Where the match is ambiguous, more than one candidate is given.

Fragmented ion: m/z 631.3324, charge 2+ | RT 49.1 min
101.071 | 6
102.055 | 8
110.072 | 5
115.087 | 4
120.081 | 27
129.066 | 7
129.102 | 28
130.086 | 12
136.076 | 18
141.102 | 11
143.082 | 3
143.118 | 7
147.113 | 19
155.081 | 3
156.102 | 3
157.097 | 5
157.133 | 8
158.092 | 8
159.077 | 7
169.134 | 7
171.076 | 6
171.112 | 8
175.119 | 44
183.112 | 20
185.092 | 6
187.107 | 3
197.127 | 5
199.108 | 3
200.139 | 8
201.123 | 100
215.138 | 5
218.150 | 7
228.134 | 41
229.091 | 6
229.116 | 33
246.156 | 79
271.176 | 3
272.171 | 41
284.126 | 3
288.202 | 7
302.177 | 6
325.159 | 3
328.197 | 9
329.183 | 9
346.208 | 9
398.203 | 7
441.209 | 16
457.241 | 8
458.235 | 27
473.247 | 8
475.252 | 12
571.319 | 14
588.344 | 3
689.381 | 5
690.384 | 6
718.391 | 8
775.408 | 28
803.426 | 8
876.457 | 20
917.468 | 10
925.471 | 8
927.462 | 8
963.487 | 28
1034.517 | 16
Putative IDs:
1. AGVASTGFLPDAR | 99%
Formula: C55H88N16O18
Calculated mass: 1260.6463 Da
Explained intensity: 49%
Bonds covered: 10 of 12
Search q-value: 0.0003
Protein match: Proteasome subunit alpha type (PHATRDRAFT_5685, B7GCR3)
Residues: 77-89
Precursor neutral mass: 1260.650 Da
Order not shown by the fragments: A1-G2, P10-D11
What each peak is: 175.119 y1 +R, 246.156 y2 +A, 458.235 y4 +PD, 571.319 y5 +L, 718.391 y6 +F, 775.408 y7 +G, 876.457 y8 +T, 963.487 y9 +S, 1034.517 y10 +A, 129.066 b2 +AG, 228.134 b3 +V, 158.092 y1-17, 441.209 y4-17, 473.247 y9-18^2+, 101.071 a2, 200.139 a3, 129.102 int(GV-28), 143.118 int(VA-28), 157.097 int(GV), 159.077 int(AS), 171.112 int(VA), 284.126 int(PDA), 120.081 F immonium

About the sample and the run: The sample was obtained from Phaeodactylum tricornutum. Conditions of this sample: strain: Pt1 CCMP2561; material: cells; time: 7 days. Proteolysis was carried out with trypsin. Spectra were acquired by HCD fragmentation; the instrument was Q Exactive HF.